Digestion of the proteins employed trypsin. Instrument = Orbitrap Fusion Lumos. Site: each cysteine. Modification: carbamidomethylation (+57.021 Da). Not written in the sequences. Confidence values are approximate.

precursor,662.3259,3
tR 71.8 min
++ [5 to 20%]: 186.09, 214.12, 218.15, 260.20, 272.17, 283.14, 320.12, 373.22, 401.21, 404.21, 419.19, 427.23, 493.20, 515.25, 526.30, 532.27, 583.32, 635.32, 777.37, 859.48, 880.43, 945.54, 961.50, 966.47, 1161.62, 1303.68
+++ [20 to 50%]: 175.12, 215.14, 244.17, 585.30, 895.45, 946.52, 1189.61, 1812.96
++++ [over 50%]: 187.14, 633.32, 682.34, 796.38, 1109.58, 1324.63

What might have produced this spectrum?
AAANVVGFDSSAVYTQGEAK - 99%

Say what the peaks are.
  218.15 y2
  404.21 y4
  532.27 y5
  633.32 y6
  796.38 y7
  895.45 y8
  214.12 b3
  427.23 b5
  526.30 b6
  583.32 b7
  515.25 y5-NH3
  320.12 GFD internal
  419.19 VGFD internal